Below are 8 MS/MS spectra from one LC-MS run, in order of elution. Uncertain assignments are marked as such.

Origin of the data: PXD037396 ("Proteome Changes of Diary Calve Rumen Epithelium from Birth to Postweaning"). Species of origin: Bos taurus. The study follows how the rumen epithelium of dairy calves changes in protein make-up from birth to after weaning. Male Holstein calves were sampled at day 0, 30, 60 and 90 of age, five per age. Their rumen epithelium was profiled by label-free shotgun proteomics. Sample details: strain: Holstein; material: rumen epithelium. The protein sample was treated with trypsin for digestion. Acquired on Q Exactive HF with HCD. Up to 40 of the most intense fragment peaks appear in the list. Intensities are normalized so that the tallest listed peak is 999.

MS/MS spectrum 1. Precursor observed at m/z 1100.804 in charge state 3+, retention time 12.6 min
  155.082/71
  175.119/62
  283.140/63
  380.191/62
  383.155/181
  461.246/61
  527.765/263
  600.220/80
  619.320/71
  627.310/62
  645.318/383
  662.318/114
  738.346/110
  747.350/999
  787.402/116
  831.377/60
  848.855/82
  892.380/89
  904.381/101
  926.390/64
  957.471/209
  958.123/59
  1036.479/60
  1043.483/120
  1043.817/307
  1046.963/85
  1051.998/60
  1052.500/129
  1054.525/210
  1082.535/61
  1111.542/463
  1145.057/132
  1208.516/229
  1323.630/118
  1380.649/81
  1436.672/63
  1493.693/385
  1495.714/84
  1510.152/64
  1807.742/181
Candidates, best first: no reliable match

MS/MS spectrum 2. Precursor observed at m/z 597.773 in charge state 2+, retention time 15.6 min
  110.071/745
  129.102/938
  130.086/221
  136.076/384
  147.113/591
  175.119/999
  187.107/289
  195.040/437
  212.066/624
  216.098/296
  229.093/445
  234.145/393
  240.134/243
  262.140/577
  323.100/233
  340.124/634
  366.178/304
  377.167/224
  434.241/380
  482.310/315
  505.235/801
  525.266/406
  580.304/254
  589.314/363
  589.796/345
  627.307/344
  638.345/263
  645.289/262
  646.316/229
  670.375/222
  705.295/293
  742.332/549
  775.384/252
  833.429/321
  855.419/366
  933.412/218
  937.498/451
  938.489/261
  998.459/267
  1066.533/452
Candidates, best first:
1. N[Ammonia-loss]NQIDHIDDK, 25%
2. NN[Ammonia-loss]QIDHIDDK, 25%
3. NNQ[Ammonia-loss]IDHIDDK, 25%
Localization is not certain.
Fragment ions under the best match:
  110.071/745 "imm(H)"
  129.102/938 "y1-H2O+"
  130.086/221 "y1-NH3+"
  136.076/384 "?"
  147.113/591 "y1+"
  175.119/999 "?"
  187.107/289 "?"
  195.040/437 "b2-NH3+"
  212.066/624 "b2+"
  216.098/296 "?"
  229.093/445 "?"
  234.145/393 "?"
  240.134/243 "?"
  262.140/577 "y2+"
  323.100/233 "b3-NH3+"
  340.124/634 "b3+"
  366.178/304 "IDH internal"
  377.167/224 "y3+"
  434.241/380 "?"
  482.310/315 "?"
  505.235/801 "?"
  525.266/406 "?"
  580.304/254 "?"
  589.314/363 "?"
  589.796/345 "?"
  627.307/344 "y5+"
  638.345/263 "?"
  645.289/262 "?"
  646.316/229 "?"
  670.375/222 "?"
  705.295/293 "b6+"
  742.332/549 "y6+"
  775.384/252 "?"
  833.429/321 "?"
  855.419/366 "y7+"
  933.412/218 "b8+"
  937.498/451 "?"
  938.489/261 "?"
  998.459/267 "?"
  1066.533/452 "?"

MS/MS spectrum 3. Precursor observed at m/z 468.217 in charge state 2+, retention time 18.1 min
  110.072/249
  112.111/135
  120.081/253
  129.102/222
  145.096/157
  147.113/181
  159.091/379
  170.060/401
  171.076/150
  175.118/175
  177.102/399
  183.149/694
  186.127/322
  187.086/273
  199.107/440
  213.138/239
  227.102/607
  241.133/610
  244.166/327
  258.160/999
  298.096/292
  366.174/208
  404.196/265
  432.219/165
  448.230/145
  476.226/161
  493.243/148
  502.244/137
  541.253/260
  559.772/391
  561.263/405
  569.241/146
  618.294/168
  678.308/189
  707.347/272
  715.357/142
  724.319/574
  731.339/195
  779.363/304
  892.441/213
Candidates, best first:
1. GFP[Oxidation]GP[Oxidation]P[Oxidation]GMK, 50%
2. GFP[Oxidation]GPP[Oxidation]GM[Oxidation]K, 15%
3. GFP[Oxidation]GP[Oxidation]PGM[Oxidation]K, 5%
Localization is not certain.
Fragment ions under the best match:
  110.072/249 "?"
  112.111/135 "?"
  120.081/253 "imm(F)"
  129.102/222 "y1-H2O+"
  145.096/157 "?"
  147.113/181 "y1+"
  159.091/379 "?"
  170.060/401 "?"
  171.076/150 "?"
  175.118/175 "?"
  177.102/399 "a2+"
  183.149/694 "?"
  186.127/322 "?"
  187.086/273 "b2-H2O+"
  199.107/440 "?"
  213.138/239 "?"
  227.102/607 "?"
  241.133/610 "?"
  244.166/327 "?"
  258.160/999 "?"
  298.096/292 "?"
  366.174/208 "y7++"
  404.196/265 "?"
  432.219/165 "?"
  448.230/145 "?"
  476.226/161 "?"
  493.243/148 "?"
  502.244/137 "?"
  541.253/260 "?"
  559.772/391 "?"
  561.263/405 "y5+"
  569.241/146 "?"
  618.294/168 "y6+"
  678.308/189 "?"
  707.347/272 "?"
  715.357/142 "?"
  724.319/574 "?"
  731.339/195 "y7+"
  779.363/304 "?"
  892.441/213 "?"

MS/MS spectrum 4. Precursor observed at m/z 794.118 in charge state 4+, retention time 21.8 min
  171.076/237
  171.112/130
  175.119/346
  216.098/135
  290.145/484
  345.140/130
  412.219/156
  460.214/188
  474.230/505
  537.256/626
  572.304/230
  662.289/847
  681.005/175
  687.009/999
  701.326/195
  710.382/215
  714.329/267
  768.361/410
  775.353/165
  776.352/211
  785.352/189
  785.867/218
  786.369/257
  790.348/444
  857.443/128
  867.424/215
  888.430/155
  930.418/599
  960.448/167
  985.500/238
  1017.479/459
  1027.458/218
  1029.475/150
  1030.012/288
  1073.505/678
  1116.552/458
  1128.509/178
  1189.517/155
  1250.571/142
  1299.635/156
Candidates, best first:
1. GGAGPP[Oxidation]GP[Oxidation]EGGKGAAGPP[Oxidation]GPP[Oxidation]GSAGTP[Oxidation]GLQGMP[Oxidation]GER, 30%
Fragment ions:
  171.076/237 "?"
  171.112/130 "?"
  175.119/346 "y1+"
  216.098/135 "GSA internal"
  290.145/484 "?"
  345.140/130 "?"
  412.219/156 "P[Oxidation]GLQ internal"
  460.214/188 "?"
  474.230/505 "y4+"
  537.256/626 "y10++"
  572.304/230 "?"
  662.289/847 "y6+"
  681.005/175 "?"
  687.009/999 "?"
  701.326/195 "?"
  710.382/215 "?"
  714.329/267 "?"
  768.361/410 "?"
  775.353/165 "?"
  776.352/211 "?"
  785.352/189 "?"
  785.867/218 "?"
  786.369/257 "?"
  790.348/444 "y7+"
  857.443/128 "?"
  867.424/215 "?"
  888.430/155 "?"
  930.418/599 "?"
  960.448/167 "y9+"
  985.500/238 "?"
  1017.479/459 "y22-H2O++"
  1027.458/218 "?"
  1029.475/150 "?"
  1030.012/288 "?"
  1073.505/678 "y10+"
  1116.552/458 "?"
  1128.509/178 "?"
  1189.517/155 "?"
  1250.571/142 "b16+"
  1299.635/156 "?"

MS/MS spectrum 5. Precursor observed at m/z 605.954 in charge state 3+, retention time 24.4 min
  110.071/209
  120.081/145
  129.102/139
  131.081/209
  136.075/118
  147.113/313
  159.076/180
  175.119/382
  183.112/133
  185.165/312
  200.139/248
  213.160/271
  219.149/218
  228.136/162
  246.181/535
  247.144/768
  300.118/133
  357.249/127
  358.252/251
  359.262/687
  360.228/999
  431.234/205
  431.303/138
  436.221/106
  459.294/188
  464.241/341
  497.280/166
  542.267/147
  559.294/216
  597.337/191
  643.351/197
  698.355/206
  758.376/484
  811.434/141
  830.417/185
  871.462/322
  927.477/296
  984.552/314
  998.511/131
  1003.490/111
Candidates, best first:
1. SAQNFQHTFN[Ammonia-loss]VQAANR, 20%
2. SAQN[Ammonia-loss]FQHTFNVQAANR, 5%
Localization is not certain.
Fragment ions under the best match:
  110.071/209 "imm(H)"
  120.081/145 "imm(F)"
  129.102/139 "?"
  131.081/209 "a2+"
  136.075/118 "?"
  147.113/313 "?"
  159.076/180 "b2+"
  175.119/382 "y1+"
  183.112/133 "?"
  185.165/312 "?"
  200.139/248 "?"
  213.160/271 "?"
  219.149/218 "?"
  228.136/162 "?"
  246.181/535 "?"
  247.144/768 "?"
  300.118/133 "?"
  357.249/127 "?"
  358.252/251 "?"
  359.262/687 "?"
  360.228/999 "?"
  431.234/205 "y4+"
  431.303/138 "?"
  436.221/106 "?"
  459.294/188 "?"
  464.241/341 "?"
  497.280/166 "?"
  542.267/147 "y5-NH3+"
  559.294/216 "y5+"
  597.337/191 "?"
  643.351/197 "?"
  698.355/206 "?"
  758.376/484 "?"
  811.434/141 "?"
  830.417/185 "?"
  871.462/322 "?"
  927.477/296 "?"
  984.552/314 "?"
  998.511/131 "?"
  1003.490/111 "y9+"

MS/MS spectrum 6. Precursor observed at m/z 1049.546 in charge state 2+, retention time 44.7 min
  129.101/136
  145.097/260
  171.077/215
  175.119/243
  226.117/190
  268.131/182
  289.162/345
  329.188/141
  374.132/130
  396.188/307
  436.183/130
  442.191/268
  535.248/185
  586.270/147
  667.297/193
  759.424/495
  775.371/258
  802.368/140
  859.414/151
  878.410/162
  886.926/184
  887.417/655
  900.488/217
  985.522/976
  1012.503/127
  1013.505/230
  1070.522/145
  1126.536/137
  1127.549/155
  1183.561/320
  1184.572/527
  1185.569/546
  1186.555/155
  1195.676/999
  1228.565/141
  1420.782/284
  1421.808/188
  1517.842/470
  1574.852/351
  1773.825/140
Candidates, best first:
1. GAP[Oxidation]GPQGPPGAP[Oxidation]GPLGIAGLTGAR, 35%
Fragment ions:
  129.101/136 "?"
  145.097/260 "?"
  171.077/215 "P[Oxidation]G internal"
  175.119/243 "y1+"
  226.117/190 "PQ internal"
  268.131/182 "P[Oxidation]GP internal"
  289.162/345 "?"
  329.188/141 "?"
  374.132/130 "?"
  396.188/307 "b5+"
  436.183/130 "?"
  442.191/268 "?"
  535.248/185 "?"
  586.270/147 "?"
  667.297/193 "?"
  759.424/495 "y17++"
  775.371/258 "b9+"
  802.368/140 "?"
  859.414/151 "?"
  878.410/162 "?"
  886.926/184 "?"
  887.417/655 "?"
  900.488/217 "y20++"
  985.522/976 "y22++"
  1012.503/127 "?"
  1013.505/230 "?"
  1070.522/145 "?"
  1126.536/137 "?"
  1127.549/155 "?"
  1183.561/320 "?"
  1184.572/527 "?"
  1185.569/546 "?"
  1186.555/155 "?"
  1195.676/999 "y13+"
  1228.565/141 "?"
  1420.782/284 "y16+"
  1421.808/188 "?"
  1517.842/470 "y17+"
  1574.852/351 "y18+"
  1773.825/140 "?"

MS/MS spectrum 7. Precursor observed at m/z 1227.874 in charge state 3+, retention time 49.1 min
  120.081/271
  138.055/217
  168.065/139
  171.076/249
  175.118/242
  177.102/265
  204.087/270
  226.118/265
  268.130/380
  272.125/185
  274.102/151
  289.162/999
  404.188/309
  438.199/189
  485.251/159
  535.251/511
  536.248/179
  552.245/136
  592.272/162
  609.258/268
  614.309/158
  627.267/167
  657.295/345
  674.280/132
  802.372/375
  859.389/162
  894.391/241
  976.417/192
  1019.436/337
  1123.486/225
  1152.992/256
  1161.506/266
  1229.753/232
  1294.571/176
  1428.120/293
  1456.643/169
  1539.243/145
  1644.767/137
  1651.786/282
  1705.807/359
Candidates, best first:
1. GSQGSQGPAGPP[Oxidation]GP[Oxidation]P[Oxidation]GP[Oxidation]PGPP[Oxidation]GPSGGGYEFGFDGDFYR, 15%
2. GSQGSQGPAGP[Oxidation]P[Oxidation]GPP[Oxidation]GP[Oxidation]PGPP[Oxidation]GPSGGGYEFGFDGDFYR, 10%
3. GSQGSQGPAGP[Oxidation]P[Oxidation]GP[Oxidation]PGPP[Oxidation]GPP[Oxidation]GPSGGGYEFGFDGDFYR, 10%
Localization is not certain.
Fragment ions under the best match:
  120.081/271 "imm(F)"
  138.055/217 "?"
  168.065/139 "?"
  171.076/249 "?"
  175.118/242 "y1+"
  177.102/265 "?"
  204.087/270 "?"
  226.118/265 "GPA internal"
  268.130/380 "GPP[Oxidation] internal"
  272.125/185 "?"
  274.102/151 "?"
  289.162/999 "?"
  404.188/309 "?"
  438.199/189 "P[Oxidation]GP[Oxidation]PG internal"
  485.251/159 "y3+"
  535.251/511 "P[Oxidation]GP[Oxidation]PGP internal"
  536.248/179 "?"
  552.245/136 "?"
  592.272/162 "?"
  609.258/268 "?"
  614.309/158 "?"
  627.267/167 "?"
  657.295/345 "y5+"
  674.280/132 "?"
  802.372/375 "?"
  859.389/162 "?"
  894.391/241 "?"
  976.417/192 "y8+"
  1019.436/337 "y19++"
  1123.486/225 "y9+"
  1152.992/256 "y22++"
  1161.506/266 "?"
  1229.753/232 "?"
  1294.571/176 "y25++"
  1428.120/293 "y28++"
  1456.643/169 "y29++"
  1539.243/145 "?"
  1644.767/137 "?"
  1651.786/282 "?"
  1705.807/359 "?"

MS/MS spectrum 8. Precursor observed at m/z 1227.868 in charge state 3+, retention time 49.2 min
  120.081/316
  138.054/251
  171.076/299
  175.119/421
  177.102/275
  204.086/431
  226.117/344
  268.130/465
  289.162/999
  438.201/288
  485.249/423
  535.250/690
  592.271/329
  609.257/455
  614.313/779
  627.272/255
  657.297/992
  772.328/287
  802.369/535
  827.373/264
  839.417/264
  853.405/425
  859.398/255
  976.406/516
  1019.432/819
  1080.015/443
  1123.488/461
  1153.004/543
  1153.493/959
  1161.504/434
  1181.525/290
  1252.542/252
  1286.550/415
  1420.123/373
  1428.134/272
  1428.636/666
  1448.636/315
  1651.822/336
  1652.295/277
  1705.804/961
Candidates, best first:
1. GSQGSQGPAGP[Oxidation]P[Oxidation]GPP[Oxidation]GPP[Oxidation]GPP[Oxidation]GPSGGGYEFGFDGDFYR, 25%
2. GSQGSQGPAGPP[Oxidation]GP[Oxidation]P[Oxidation]GPP[Oxidation]GPP[Oxidation]GPSGGGYEFGFDGDFYR, 10%
Localization is not certain.
Fragment ions under the best match:
  120.081/316 "imm(F)"
  138.054/251 "?"
  171.076/299 "?"
  175.119/421 "y1+"
  177.102/275 "?"
  204.086/431 "?"
  226.117/344 "GPA internal"
  268.130/465 "P[Oxidation]GP internal"
  289.162/999 "?"
  438.201/288 "P[Oxidation]GPP[Oxidation]G internal"
  485.249/423 "y3+"
  535.250/690 "P[Oxidation]GPP[Oxidation]GP internal"
  592.271/329 "?"
  609.257/455 "?"
  614.313/779 "?"
  627.272/255 "?"
  657.297/992 "y5+"
  772.328/287 "y6+"
  802.369/535 "?"
  827.373/264 "b10+"
  839.417/264 "?"
  853.405/425 "?"
  859.398/255 "?"
  976.406/516 "y8+"
  1019.432/819 "y19++"
  1080.015/443 "?"
  1123.488/461 "y9+"
  1153.004/543 "y22++"
  1153.493/959 "?"
  1161.504/434 "?"
  1181.525/290 "y23++"
  1252.542/252 "y10+"
  1286.550/415 "y25++"
  1420.123/373 "?"
  1428.134/272 "y28++"
  1428.636/666 "y28++ M+1"
  1448.636/315 "?"
  1651.822/336 "?"
  1652.295/277 "?"
  1705.804/961 "?"